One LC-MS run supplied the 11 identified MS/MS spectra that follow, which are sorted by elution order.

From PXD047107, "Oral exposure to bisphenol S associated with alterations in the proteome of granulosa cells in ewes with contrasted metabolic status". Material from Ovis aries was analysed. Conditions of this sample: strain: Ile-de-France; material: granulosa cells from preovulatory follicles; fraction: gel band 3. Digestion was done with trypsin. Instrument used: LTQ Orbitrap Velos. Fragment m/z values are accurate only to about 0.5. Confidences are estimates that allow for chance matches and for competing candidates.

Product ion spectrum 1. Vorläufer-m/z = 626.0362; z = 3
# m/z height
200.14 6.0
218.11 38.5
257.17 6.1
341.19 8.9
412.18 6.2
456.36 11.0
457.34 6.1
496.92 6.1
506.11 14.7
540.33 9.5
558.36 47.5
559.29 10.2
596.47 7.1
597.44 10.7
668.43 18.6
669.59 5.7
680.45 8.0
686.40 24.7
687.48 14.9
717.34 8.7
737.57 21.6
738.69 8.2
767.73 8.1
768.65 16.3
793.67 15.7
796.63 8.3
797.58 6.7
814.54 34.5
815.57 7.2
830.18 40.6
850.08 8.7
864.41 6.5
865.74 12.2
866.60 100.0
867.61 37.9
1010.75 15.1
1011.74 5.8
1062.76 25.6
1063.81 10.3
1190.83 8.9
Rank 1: VSIRPALEPVKKPQDAK
Probability: 99%
Other contenders: none
Theoretical neutral mass: 1875.0942 Da; Intensity explained: 79%; Bonds covered: 8 of 16
Peak assignments: 200.14 -> y2-H2O; 218.11 -> y2; 456.36 -> b4; 496.92 -> y9-H2O 2+; 506.11 -> y9 2+; 540.33 -> y5-H2O; 558.36 -> y5; 559.29 -> y5 isotope; 668.43 -> y6-H2O; 669.59 -> y6-H2O isotope; 686.40 -> y6; 737.57 -> b7; 738.69 -> b7 isotope; 796.63 -> y7-H2O; 814.54 -> y7; 815.57 -> y7 isotope; 830.18 -> b15 2+; 865.74 -> b16 2+; 866.60 -> b8; 867.61 -> b8 isotope; 1010.75 -> y9; 1011.74 -> y9 isotope; 1062.76 -> b10; 1063.81 -> b10 isotope; 1190.83 -> b11

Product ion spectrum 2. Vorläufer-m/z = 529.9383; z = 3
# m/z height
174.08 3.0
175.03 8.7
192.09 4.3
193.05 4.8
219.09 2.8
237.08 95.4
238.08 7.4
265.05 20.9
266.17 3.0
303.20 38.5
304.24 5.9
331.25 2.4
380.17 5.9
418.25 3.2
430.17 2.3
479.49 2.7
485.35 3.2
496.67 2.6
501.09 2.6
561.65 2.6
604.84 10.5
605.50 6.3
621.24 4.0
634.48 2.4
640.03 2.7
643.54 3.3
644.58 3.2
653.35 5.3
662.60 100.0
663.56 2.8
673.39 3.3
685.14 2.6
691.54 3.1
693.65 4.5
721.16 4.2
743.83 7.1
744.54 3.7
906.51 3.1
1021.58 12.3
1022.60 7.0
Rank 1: TYDSEFLVSKDKR
Probability: 99%
Other contenders: none
Theoretical neutral mass: 1586.7940 Da; Intensity explained: 71%; Bonds covered: 6 of 12; Protein's organism: Ovis aries
Peak assignments: 175.03 -> y1; 237.08 -> a2; 265.05 -> b2; 303.20 -> y2; 380.17 -> b3; 418.25 -> y3; 604.84 -> y10 2+; 653.35 -> y11-H2O 2+; 662.60 -> y11 2+; 743.83 -> y12 2+

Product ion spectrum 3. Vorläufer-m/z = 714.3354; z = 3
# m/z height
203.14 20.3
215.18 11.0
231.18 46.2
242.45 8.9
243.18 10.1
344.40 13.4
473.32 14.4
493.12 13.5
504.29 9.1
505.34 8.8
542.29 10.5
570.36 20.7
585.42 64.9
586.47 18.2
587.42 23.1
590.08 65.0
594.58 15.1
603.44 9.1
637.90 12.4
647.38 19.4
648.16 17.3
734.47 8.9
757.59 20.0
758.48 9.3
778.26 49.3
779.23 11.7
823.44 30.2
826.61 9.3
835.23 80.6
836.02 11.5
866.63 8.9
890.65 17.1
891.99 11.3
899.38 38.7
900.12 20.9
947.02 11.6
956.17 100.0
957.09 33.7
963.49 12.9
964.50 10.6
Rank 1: MVLENFGGDGHARGDSVSHR
Probability: 99%
Other contenders: none
Theoretical neutral mass: 2139.9868 Da; Intensity explained: 72%; Bonds covered: 10 of 19
Peak assignments: 203.14 -> a2; 231.18 -> b2; 344.40 -> b3; 473.32 -> b4; 493.12 -> y9 2+; 570.36 -> b5-NH3 or b11-H2O 2+; 585.42 -> y5; 586.47 -> y5 isotope; 587.42 -> b5; 590.08 -> y11 2+; 647.38 -> y12 2+; 734.47 -> b6; 757.59 -> y7; 758.48 -> y7 isotope; 778.26 -> y15 2+; 835.23 -> y16 2+; 890.65 -> y17-H2O 2+; 899.38 -> y17 2+; 947.02 -> y18-H2O 2+; 956.17 -> y18 2+; 963.49 -> b9

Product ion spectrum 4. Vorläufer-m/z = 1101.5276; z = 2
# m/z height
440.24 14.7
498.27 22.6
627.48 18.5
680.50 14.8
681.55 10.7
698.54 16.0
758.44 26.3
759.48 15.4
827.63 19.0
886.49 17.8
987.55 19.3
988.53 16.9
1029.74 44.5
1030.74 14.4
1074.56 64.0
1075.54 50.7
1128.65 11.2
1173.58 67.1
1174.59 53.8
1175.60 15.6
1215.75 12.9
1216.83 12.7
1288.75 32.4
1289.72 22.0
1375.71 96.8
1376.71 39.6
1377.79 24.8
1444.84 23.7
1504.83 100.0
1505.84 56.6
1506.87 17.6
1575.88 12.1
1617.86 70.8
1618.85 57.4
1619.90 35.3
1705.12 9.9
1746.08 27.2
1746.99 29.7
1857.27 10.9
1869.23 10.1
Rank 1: SKIQKLESDVSTQMEYC[Carbamidomethyl]R
Probability: 99%
Other contenders: none
Theoretical neutral mass: 2201.0457 Da; Intensity explained: 87%; Bonds covered: 12 of 17
Peak assignments: 440.24 -> b4-NH3; 498.27 -> y3; 627.48 -> y4; 680.50 -> b6-H2O; 698.54 -> b6; 758.44 -> y5; 759.48 -> y5 isotope; 827.63 -> b7; 886.49 -> y6; 987.55 -> y7; 1029.74 -> b9; 1030.74 -> b9 isotope; 1074.56 -> y8; 1075.54 -> y8 isotope; 1128.65 -> b10; 1173.58 -> y9; 1174.59 -> y9 isotope; 1215.75 -> b11; 1288.75 -> y10; 1289.72 -> y10 isotope; 1375.71 -> y11; 1376.71 -> y11 isotope; 1444.84 -> b13; 1504.83 -> y12; 1505.84 -> y12 isotope; 1575.88 -> b14; 1617.86 -> y13; 1618.85 -> y13 isotope; 1705.12 -> b15; 1746.08 -> y14; 1746.99 -> y14 isotope

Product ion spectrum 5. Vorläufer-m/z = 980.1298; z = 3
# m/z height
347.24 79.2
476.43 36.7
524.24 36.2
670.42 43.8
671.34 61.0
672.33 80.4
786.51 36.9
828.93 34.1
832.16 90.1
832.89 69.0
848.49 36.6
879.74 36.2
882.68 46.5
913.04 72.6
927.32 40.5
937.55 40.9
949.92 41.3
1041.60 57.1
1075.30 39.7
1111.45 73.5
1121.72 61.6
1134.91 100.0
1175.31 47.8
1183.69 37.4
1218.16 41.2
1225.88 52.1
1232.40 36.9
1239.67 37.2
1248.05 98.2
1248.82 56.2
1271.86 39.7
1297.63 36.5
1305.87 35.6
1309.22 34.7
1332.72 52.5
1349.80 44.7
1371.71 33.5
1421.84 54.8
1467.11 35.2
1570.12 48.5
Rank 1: EAEDPEGEEKEGATLEGERPLPVEAEK
Probability: 90%
Other contenders: none
Theoretical neutral mass: 2937.3727 Da; Intensity explained: 43%; Bonds covered: 11 of 26
Peak assignments: 347.24 -> y3; 476.43 -> y4; 671.34 -> b6; 672.33 -> y6; 832.16 -> y23 3+; 848.49 -> y16 2+; 882.68 -> y8; 913.04 -> y17 2+; 937.55 -> y26 3+; 1041.60 -> y19 2+; 1134.91 -> y21 2+; 1232.40 -> b23 2+; 1248.05 -> y23 2+; 1371.71 -> b13

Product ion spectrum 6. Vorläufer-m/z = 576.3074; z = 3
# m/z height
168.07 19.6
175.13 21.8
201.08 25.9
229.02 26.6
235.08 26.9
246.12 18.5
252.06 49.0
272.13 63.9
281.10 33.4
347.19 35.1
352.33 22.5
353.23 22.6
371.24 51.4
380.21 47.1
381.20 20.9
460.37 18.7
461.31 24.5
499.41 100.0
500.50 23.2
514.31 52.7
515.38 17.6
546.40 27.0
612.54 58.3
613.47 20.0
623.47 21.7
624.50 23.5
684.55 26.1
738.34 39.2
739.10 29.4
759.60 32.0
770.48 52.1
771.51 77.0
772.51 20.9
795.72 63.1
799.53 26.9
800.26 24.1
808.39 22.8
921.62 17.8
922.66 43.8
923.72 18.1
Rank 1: HNLSLNEC[Carbamidomethyl]FIKVPR
Probability: 99%
Other contenders: none
Theoretical neutral mass: 1725.8985 Da; Intensity explained: 51%; Bonds covered: 9 of 13; Protein's organism: Ovis aries
Peak assignments: 175.13 -> y1; 235.08 -> b2-NH3; 252.06 -> b2; 272.13 -> y2; 347.19 -> b3-H2O; 353.23 -> y3-H2O; 371.24 -> y3; 380.21 -> y6 2+; 460.37 -> y7 2+; 499.41 -> y4; 500.50 -> y4 isotope; 612.54 -> y5; 613.47 -> y5 isotope; 738.34 -> y12 2+; 759.60 -> y6; 795.72 -> y13 2+; 808.39 -> b7

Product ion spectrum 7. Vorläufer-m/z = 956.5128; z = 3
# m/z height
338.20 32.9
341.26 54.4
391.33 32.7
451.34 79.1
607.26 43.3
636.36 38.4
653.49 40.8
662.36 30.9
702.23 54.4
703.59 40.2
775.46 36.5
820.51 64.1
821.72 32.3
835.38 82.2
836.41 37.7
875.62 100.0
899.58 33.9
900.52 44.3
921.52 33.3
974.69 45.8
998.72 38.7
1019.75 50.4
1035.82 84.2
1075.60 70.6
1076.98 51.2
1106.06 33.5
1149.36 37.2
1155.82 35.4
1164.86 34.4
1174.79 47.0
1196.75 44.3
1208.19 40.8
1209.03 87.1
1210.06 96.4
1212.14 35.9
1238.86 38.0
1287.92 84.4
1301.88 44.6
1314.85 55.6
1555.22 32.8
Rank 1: VAVAIPDRPPDAVLTDTTSLNQAALYR
Probability: 90%
Other contenders: none
Theoretical neutral mass: 2866.5189 Da; Intensity explained: 25%; Bonds covered: 6 of 26
Peak assignments: 338.20 -> y2; 341.26 -> b4; 451.34 -> y3; 835.38 -> y7; 836.41 -> y7 isotope; 1035.82 -> y9; 1209.03 -> b24 2+; 1301.88 -> b13

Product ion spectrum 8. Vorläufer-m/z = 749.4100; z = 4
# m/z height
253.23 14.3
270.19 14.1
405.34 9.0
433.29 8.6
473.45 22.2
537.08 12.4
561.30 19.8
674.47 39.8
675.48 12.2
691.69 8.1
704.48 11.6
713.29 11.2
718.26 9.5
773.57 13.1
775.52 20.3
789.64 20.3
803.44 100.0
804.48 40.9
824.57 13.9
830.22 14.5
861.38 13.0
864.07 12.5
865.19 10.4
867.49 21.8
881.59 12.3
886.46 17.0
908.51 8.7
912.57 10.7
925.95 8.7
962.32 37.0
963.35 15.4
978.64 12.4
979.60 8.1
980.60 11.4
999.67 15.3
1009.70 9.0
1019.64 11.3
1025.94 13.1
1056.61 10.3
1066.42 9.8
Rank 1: RFEQLELRPVLYNYLDRDLTVSVR
Probability: 90%
Other contenders: none
Theoretical neutral mass: 2993.6087 Da; Intensity explained: 49%; Bonds covered: 8 of 23
Peak assignments: 405.34 -> a3; 433.29 -> b3; 473.45 -> y8 2+; 537.08 -> b8 2+; 561.30 -> b4 or y5; 674.47 -> y6; 675.48 -> y6 isotope; 691.69 -> b11 2+; 803.44 -> b6; 804.48 -> b6 isotope; 830.22 -> b13 2+; 864.07 -> y14 2+; 962.32 -> y16 2+

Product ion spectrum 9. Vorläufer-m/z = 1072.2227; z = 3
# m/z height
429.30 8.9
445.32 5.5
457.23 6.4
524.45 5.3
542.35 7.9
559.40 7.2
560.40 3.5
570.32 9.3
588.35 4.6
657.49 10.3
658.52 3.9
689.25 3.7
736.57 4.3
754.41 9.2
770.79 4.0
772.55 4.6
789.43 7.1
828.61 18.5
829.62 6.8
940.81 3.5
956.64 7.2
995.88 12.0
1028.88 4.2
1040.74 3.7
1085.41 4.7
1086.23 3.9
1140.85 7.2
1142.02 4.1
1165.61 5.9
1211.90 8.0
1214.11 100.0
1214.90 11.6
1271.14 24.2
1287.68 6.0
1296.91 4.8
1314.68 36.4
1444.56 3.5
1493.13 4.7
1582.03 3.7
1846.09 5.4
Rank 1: ETPFLSNPGTNLVFEDEIAALQPEVDKLK
Probability: 90%
Other contenders: none
Theoretical neutral mass: 3213.6445 Da; Intensity explained: 72%; Bonds covered: 10 of 28; Protein's organism: Ovis aries
Peak assignments: 457.23 -> b4-H2O; 570.32 -> b5-H2O; 588.35 -> b5; 657.49 -> b6-H2O; 658.52 -> b6-H2O isotope; 772.55 -> b7-NH3; 789.43 -> b7; 828.61 -> y7; 829.62 -> y7 isotope; 956.64 -> y8; 995.88 -> y27 3+; 1140.85 -> y10; 1142.02 -> y10 isotope; 1165.61 -> y21 2+; 1211.90 -> y11; 1214.11 -> y22 2+; 1271.14 -> y23 2+; 1314.68 -> y24 2+; 1444.56 -> y26 2+; 1493.13 -> y27 2+

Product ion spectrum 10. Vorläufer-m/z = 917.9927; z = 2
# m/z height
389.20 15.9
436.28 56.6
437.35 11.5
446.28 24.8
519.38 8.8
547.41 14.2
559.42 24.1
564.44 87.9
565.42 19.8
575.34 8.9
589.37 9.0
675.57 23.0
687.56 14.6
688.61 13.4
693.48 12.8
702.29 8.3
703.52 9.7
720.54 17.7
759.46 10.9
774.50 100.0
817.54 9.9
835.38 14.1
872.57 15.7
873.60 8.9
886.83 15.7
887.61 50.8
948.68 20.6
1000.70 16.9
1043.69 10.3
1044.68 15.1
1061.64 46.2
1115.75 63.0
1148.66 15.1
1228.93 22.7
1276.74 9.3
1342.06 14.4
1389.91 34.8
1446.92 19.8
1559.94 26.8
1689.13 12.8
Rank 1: SNYELIDILSQLGIEK
Probability: 99%
Other contenders: none
Theoretical neutral mass: 1833.9724 Da; Intensity explained: 63%; Bonds covered: 11 of 15
Peak assignments: 446.28 -> y4; 559.42 -> y5; 589.37 -> b5-H2O; 687.56 -> y6; 703.52 -> b6-NH3; 720.54 -> b6; 774.50 -> y7; 817.54 -> b7-H2O or y14 2+; 835.38 -> b7; 887.61 -> y8; 948.68 -> b8; 1000.70 -> y9; 1043.69 -> b9-H2O; 1044.68 -> b9-NH3; 1061.64 -> b9; 1115.75 -> y10; 1148.66 -> b10; 1228.93 -> y11; 1276.74 -> b11; 1342.06 -> y12; 1389.91 -> b12; 1446.92 -> b13; 1559.94 -> b14

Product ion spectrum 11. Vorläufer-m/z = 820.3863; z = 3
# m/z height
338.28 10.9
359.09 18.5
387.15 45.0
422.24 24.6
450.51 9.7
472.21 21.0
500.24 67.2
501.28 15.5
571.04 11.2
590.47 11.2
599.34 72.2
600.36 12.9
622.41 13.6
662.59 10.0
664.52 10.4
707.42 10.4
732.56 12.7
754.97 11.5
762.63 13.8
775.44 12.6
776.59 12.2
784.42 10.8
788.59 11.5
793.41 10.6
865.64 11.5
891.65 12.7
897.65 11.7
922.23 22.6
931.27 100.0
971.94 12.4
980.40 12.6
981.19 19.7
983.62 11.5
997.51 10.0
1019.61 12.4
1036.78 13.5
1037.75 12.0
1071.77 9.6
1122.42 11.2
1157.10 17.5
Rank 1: [Gln->pyro-Glu]-QQFLVYC[Carbamidomethyl]EIDGSGNGWTVFQK
Probability: 99%
Other contenders: none
Theoretical neutral mass: 2458.1263 Da; Intensity explained: 54%; Bonds covered: 6 of 20
Peak assignments: 359.09 -> a3; 387.15 -> b3; 422.24 -> y3; 500.24 -> b4; 501.28 -> b4 isotope; 599.34 -> b5; 600.36 -> b5 isotope; 622.41 -> y5; 931.27 -> y16 2+; 980.40 -> y17 2+; 1019.61 -> b18 2+; 1157.10 -> b20 2+